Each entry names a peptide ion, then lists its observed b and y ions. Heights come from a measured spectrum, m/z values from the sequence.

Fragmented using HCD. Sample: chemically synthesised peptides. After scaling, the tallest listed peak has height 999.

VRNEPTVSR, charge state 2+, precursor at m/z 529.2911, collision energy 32
175.119 : 509 [y_1]
256.177 : 200 [b_2]
262.151 : 112 [y_2]
370.220 : 148 [b_3]
499.262 : 394 [b_4]
559.320 : 999 [y_5]
697.363 : 208 [b_6]
796.431 : 251 [b_7]
802.405 : 549 [y_7]
883.463 : 307 [b_8]

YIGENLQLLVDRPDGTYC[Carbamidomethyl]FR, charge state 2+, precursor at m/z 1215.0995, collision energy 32
175.119 : 161 [y_1]
277.155 : 49 [b_2]
577.262 : 36 [b_5]
645.281 : 29 [y_4]
690.346 : 42 [b_6]
749.859 : 36 [y_12^2]
803.350 : 999 [y_6]
806.401 : 47 [y_13^2]
818.404 : 72 [b_7]
870.430 : 47 [y_14^2]
931.488 : 44 [b_8]
983.994 : 158 [y_16^2]
1015.430 : 285 [y_8]
1044.572 : 37 [b_9]
1133.568 : 31 [y_19^2]
1171.531 : 220 [y_9]
1258.668 : 98 [b_11]
1414.769 : 59 [b_12]
1626.849 : 527 [b_14]

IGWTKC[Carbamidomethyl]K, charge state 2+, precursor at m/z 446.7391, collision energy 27
147.113 : 437 [y_1]
307.143 : 440 [y_2]
586.335 : 999 [b_5]
746.365 : 614 [b_6]

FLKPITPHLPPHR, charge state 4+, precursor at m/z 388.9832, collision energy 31
137.082 : 12 [y_3^3]
175.119 : 296 [y_1]
205.119 : 27 [y_3^2]
207.127 : 51 [y_5^3]
252.814 : 15 [y_6^3]
253.645 : 270 [y_4^2]
261.160 : 69 [b_2]
285.165 : 68 [y_7^3]
310.187 : 18 [y_5^2]
312.188 : 122 [b_8^3]
378.717 : 105 [y_6^2]
389.255 : 307 [b_3]
409.231 : 345 [y_3]
427.243 : 139 [y_7^2]
467.779 : 62 [b_8^2]
469.286 : 45 [y_12^3]
477.767 : 31 [y_8^2]
486.307 : 18 [b_4]
506.283 : 999 [y_4]
534.309 : 26 [y_9^2]
582.835 : 88 [y_10^2]
599.392 : 32 [b_5]
619.367 : 188 [y_5]
700.439 : 44 [b_6]
756.426 : 39 [y_6]
797.492 : 27 [b_7]
853.479 : 84 [y_7]
954.527 : 26 [y_8]